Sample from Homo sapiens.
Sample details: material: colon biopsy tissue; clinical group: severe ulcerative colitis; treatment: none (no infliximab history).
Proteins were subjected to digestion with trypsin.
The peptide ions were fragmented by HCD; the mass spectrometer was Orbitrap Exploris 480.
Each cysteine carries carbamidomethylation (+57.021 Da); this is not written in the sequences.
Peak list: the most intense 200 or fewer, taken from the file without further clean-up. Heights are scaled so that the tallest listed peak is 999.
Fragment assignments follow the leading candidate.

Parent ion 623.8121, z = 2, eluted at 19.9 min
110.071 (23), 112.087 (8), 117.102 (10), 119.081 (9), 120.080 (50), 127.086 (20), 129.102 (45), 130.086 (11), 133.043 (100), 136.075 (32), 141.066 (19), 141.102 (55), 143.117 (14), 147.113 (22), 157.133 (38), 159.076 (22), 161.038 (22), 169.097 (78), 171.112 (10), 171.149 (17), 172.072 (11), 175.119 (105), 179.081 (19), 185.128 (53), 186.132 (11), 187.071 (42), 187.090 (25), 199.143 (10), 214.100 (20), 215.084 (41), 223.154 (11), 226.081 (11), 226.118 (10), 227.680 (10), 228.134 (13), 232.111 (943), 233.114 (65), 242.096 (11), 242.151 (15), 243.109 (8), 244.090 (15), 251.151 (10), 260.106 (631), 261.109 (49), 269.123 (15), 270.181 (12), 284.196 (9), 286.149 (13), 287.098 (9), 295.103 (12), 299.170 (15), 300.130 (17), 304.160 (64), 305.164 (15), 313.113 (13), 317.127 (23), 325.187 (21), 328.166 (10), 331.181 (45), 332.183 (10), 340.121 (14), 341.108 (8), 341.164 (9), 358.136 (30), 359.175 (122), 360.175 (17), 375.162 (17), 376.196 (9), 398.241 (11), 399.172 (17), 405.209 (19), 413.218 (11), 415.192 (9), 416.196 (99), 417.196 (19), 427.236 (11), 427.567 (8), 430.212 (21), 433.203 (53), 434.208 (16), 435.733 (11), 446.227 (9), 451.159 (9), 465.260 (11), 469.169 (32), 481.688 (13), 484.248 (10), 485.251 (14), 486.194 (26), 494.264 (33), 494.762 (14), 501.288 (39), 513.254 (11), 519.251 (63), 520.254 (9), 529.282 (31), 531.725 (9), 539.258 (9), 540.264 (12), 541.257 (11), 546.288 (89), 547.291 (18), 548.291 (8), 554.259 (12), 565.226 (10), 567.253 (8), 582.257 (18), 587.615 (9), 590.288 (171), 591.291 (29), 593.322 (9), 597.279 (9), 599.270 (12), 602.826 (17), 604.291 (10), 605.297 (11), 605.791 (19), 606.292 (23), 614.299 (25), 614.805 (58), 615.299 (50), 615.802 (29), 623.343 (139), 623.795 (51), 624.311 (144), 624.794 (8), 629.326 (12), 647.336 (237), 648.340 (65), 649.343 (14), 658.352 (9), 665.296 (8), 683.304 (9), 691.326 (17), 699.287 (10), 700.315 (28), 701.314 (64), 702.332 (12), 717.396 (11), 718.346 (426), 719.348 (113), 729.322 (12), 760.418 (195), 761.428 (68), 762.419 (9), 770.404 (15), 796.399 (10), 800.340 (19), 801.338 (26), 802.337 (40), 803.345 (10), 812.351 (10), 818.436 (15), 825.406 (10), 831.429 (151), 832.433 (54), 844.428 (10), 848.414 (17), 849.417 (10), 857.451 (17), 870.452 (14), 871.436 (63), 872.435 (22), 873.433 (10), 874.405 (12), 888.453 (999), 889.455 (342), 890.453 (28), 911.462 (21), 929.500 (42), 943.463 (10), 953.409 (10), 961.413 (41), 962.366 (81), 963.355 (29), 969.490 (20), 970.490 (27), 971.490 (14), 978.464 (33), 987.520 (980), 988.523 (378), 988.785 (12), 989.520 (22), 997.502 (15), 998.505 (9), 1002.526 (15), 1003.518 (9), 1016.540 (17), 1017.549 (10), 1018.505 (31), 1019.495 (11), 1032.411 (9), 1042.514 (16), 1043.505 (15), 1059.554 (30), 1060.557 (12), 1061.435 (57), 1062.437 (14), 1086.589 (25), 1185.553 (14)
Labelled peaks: 175.119 -> y1+, 304.160 -> y2+, 405.209 -> y3+, 519.251 -> y4+, 590.288 -> y5+, 718.346 -> y6+, 831.429 -> y7+, 888.453 -> y8+, 987.520 -> y9+, 494.264 -> y9++, 1086.589 -> y10+, 260.106 -> b2+, 359.175 -> b3+, 416.196 -> b4+, 529.282 -> b5+, 943.463 -> b9+, 286.149 -> y2-H2O+, 701.314 -> y6-NH3+, 970.490 -> y9-NH3+, 242.096 -> b2-H2O+, 341.164 -> b3-H2O+, 133.043 -> a1+, 232.111 -> a2+, 331.181 -> a3+, 501.288 -> a5+, 614.805 -> precursor-H2O++, 615.299 -> precursor-NH3++, 143.117 -> GI-CO internal, 171.112 -> GI internal, 171.149 -> VV-CO internal, 199.143 -> VV internal, 242.151 -> IQ internal, 270.181 -> VGI internal, 299.170 -> GIQ internal, 398.241 -> VGIQ internal, 415.192 -> QANT internal, 112.087 -> immonium R-NH3, 233.114 -> a2+ isotope, 261.109 -> b2+ isotope, 305.164 -> y2+ isotope, 332.183 -> a3+ isotope, 360.175 -> b3+ isotope, 417.196 -> b4+ isotope, 494.762 -> y9++ isotope, 520.254 -> y4+ isotope, 591.291 -> y5+ isotope, 615.802 -> precursor-NH3++ isotope, 719.348 -> y6+ isotope, 832.433 -> y7+ isotope, 889.455 -> y8+ isotope, 890.453 -> y8+ 2nd isotope, 971.490 -> y9-NH3+ isotope, 988.523 -> y9+ isotope, 989.520 -> y9+ 2nd isotope
ID: CVVGIQANTER
Probability correct: 99%
Not ruled out: nothing close
Chemical formula: C50H87N17O18S
Theoretical neutral mass: 1245.6136 Da
Cleavages seen: 10 of 10
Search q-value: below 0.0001
From protein: Fumarate hydratase, mitochondrial (FH, P07954)
Residues: 434-444
Species: Homo sapiens
Neutral mass: 1245.610 Da